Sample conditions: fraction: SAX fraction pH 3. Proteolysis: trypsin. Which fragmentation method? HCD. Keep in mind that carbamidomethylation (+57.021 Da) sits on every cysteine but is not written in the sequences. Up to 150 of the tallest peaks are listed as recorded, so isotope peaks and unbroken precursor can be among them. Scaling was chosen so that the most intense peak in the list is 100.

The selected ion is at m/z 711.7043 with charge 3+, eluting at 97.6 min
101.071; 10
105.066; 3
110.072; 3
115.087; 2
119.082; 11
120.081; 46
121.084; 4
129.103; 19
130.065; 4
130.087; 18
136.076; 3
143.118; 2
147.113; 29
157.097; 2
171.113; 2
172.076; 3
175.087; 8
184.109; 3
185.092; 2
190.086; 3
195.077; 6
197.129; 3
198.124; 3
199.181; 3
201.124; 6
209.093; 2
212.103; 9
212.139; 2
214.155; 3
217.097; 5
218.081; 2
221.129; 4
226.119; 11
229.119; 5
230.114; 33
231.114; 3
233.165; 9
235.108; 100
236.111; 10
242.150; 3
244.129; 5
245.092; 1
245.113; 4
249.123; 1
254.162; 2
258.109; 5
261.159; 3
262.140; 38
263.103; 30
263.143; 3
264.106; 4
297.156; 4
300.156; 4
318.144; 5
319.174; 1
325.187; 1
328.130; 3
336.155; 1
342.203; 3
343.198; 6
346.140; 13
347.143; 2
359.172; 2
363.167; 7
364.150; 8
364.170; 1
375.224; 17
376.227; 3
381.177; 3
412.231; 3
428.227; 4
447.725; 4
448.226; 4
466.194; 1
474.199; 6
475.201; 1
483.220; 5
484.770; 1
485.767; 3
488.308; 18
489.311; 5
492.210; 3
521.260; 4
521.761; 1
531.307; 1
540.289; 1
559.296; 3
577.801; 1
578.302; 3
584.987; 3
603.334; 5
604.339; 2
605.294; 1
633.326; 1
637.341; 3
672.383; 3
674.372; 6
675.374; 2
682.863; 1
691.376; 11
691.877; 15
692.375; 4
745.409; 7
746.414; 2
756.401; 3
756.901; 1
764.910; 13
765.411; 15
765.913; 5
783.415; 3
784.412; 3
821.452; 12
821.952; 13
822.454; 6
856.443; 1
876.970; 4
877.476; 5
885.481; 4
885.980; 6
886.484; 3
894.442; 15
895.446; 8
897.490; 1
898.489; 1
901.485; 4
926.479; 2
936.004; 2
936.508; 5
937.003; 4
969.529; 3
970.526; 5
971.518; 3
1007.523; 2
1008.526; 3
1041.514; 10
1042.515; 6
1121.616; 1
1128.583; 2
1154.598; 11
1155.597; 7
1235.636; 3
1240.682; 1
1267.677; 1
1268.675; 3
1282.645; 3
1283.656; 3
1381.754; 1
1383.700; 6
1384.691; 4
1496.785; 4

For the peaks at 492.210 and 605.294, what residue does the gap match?
With a residue mass of 113.084, leucine or isoleucine (L/I) matches the gap of 113.084.

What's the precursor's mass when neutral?
Computed: 2132.091 Da. Method: (m/z − 1.00728) × 3.

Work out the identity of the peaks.
147.113 y1 +K, 262.140 y2 +D, 375.224 y3 +L, 488.308 y4 +L, 603.334 y5 +D, 674.372 y6 +A, 745.409 y7 +A, 970.526 y9 +PQ, 485.767 y9 2+, 1128.583 y11 +AS, 1381.754 y13 +PR, 691.376 y13 2+, 764.910 y14 2+ +F, 821.452 y15 2+ +L, 885.481 y16 2+ +Q, 936.004 y17 2+ +T, 263.103 b2 +DF, 364.150 b3 +T, 492.210 b4 +Q, 605.294 b5 +L, 129.103 y1-H2O, 130.087 y1-NH3, 244.129 y2-H2O, 245.113 y2-NH3, 856.443 y8-NH3, 682.863 y13-NH3 2+, 756.401 y14-NH3 2+, 876.970 y16-NH3 2+, 245.092 b2-H2O, 346.140 b3-H2O, 474.199 b4-H2O, 235.108 a2, 336.155 a3, 157.097 internal-SP-CO, 185.092 internal-SP, 198.124 internal-PQ-CO, 201.124 internal-DL-CO, 212.103 internal-TQ-H2O, 214.155 internal-QL-CO, 221.129 internal-FT-CO, 226.119 internal-PQ, 229.119 internal-DL, 230.114 internal-TQ, 231.114 internal-FT-H2O, 233.165 internal-LF-CO, 242.150 internal-QL, 249.123 internal-FT, 254.162 internal-PR, 258.109 internal-AAD, 261.159 internal-LF, 297.156 internal-PQA, 300.156 internal-ADL, 325.187 internal-TQL-H2O, 342.203 internal-DLL, 343.198 internal-TQL, 412.231 internal-PRAS, 483.220 internal-PQAAD, 637.341 internal-PRASPQ, 101.071 imm Q, 120.081 imm F, 121.084 imm F isotope, 236.111 a2 isotope, 263.143 y2 isotope, 264.106 b2 isotope, 347.143 b3-H2O isotope, 376.227 y3 isotope, 475.201 b4-H2O isotope, 489.311 y4 isotope, 604.339 y5 isotope, 675.374 y6 isotope, 691.877 y13 2+ isotope, 692.375 y13 2+ 2nd isotope, 746.414 y7 isotope, 756.901 y14-NH3 2+ isotope, 765.411 y14 2+ isotope, 765.913 y14 2+ 2nd isotope, 821.952 y15 2+ isotope, 822.454 y15 2+ 2nd isotope, 877.476 y16-NH3 2+ isotope, 885.980 y16 2+ isotope, 886.484 y16 2+ 2nd isotope, 936.508 y17 2+ isotope, 937.003 y17 2+ 2nd isotope

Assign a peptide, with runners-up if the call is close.
DFTQLFPRASPQAADLLDK
Match confidence: high, 99%
Close rivals: -

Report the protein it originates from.
Mitogen-activated protein kinase 13 (Mapk13, Q9Z1B7), residues 269 to 287.

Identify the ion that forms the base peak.
You are looking at a2 at m/z 235.108, which corresponds to the first 2 residues (DF), charge 1+, minus CO.